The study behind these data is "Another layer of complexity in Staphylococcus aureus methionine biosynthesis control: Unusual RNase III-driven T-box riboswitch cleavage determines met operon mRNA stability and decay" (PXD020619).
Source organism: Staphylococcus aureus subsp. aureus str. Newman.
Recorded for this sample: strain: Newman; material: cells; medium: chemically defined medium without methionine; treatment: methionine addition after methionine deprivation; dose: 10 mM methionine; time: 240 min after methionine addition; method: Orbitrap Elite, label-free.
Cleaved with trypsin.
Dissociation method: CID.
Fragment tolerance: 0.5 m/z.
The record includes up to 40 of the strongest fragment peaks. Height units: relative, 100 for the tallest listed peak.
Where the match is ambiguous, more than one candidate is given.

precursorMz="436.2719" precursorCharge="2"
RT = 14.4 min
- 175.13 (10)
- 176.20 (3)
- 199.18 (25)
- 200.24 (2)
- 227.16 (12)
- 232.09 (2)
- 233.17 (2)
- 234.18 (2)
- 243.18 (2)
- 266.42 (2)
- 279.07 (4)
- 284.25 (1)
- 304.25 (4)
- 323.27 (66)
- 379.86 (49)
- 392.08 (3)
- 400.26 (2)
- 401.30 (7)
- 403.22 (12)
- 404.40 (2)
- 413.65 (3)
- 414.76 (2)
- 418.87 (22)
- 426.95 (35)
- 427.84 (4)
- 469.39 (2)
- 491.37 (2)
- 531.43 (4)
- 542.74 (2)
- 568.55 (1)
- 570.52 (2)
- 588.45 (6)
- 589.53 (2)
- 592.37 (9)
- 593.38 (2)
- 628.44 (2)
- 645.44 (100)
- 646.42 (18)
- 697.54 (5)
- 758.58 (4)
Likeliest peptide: LLGGKVER
Estimated confidence: very high
Runners-up: n/a
Mods: none | Formula: C38H70N12O11 | Monoisotopic mass: 870.5287 Da | Mass error: +0.6 ppm | Explained intensity: 82% | From protein: GMP synthase [glutamine-hydrolyzing] (guaA, A6QE71) | Residues whose order the peaks leave open: none
Peak identities:
175.13	y1+
304.25	y2+
403.22	y3+
531.43	y4+
588.45	y5+
645.44	y6+
758.58	y7+
379.86	y7++
227.16	b2+
469.39	b5+
697.54	b7+
570.52	y5-H2O+
628.44	y6-NH3+
199.18	a2+
323.27	y6++ or b4-H2O+
426.95	precursor-H2O++
404.40	y3+ iso1
589.53	y5+ iso1
646.42	y6+ iso1